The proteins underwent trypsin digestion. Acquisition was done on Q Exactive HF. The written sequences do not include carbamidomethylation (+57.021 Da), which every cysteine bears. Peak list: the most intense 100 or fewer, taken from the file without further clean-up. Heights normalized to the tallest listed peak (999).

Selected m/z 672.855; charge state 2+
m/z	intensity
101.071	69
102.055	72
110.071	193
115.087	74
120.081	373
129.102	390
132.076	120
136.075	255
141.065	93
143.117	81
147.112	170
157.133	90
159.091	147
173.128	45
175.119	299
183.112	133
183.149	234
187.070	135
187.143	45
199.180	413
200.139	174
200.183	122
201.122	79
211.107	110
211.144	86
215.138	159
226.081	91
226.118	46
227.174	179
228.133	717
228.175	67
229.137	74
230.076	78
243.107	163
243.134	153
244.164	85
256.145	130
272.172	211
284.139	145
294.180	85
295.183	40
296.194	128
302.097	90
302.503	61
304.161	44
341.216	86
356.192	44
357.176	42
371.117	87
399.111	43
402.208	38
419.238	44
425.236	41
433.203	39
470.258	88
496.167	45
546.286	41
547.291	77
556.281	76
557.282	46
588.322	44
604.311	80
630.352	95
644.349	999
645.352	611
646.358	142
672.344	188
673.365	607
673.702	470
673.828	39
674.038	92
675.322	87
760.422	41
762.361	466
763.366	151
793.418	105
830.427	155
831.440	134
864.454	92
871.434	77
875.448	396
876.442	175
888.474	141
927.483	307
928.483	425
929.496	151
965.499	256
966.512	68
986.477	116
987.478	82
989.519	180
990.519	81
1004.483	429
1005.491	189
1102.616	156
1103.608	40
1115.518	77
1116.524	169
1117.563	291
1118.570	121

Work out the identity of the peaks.
- 102.055: imm(E)
- 175.119: y1
- 200.139: a2
- 211.107: b2-NH3
- 228.133: b2
- 229.137: b2 isotope
- 304.161: y2
- 341.216: b3
- 357.176: internal NIE
- 433.203: y3
- 470.258: b4
- 546.286: y4
- 675.322: y5
- 762.361: y6
- 763.366: y6 isotope
- 875.448: y7
- 986.477: y8-H2O
- 987.478: y8-H2O isotope
- 1004.483: y8
- 1005.491: y8 isotope
- 1117.563: y9
- 1118.570: y9 isotope

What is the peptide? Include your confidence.
1) LNIEISELEER - 99%
Another precursor seems to contribute: ADDNPWPQFPR (2+, m/z 671.81): b2 187.070, y2 272.172, b3 302.097, y3 419.238, y5 644.349, y6 830.427, y7 927.483